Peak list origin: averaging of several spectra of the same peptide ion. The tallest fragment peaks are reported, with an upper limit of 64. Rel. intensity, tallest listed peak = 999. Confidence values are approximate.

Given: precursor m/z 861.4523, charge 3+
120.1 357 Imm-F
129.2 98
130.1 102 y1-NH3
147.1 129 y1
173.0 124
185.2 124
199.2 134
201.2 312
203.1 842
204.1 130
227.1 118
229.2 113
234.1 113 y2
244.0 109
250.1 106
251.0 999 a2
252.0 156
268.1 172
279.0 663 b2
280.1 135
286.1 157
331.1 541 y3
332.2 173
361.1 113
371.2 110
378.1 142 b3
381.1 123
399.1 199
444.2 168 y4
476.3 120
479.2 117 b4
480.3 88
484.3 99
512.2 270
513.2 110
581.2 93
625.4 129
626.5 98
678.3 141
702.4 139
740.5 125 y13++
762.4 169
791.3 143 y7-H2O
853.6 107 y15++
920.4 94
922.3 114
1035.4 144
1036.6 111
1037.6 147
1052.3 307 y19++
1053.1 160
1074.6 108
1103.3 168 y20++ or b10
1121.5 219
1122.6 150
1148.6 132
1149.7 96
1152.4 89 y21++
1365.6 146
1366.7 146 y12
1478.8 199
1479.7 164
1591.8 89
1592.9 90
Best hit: FMVTPSTLLILDEPTN(+0.98)HLDIPSK
Certainty: confident, 99%
Chemical formula: C117H188N26O37S | Residues whose order the peaks leave open: F1-M2, P5-L8, D12-D19

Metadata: The sample comes from Zea mays. The data were collected using HCD fragmentation. Expect fragment mass errors of up to 0.5 m/z.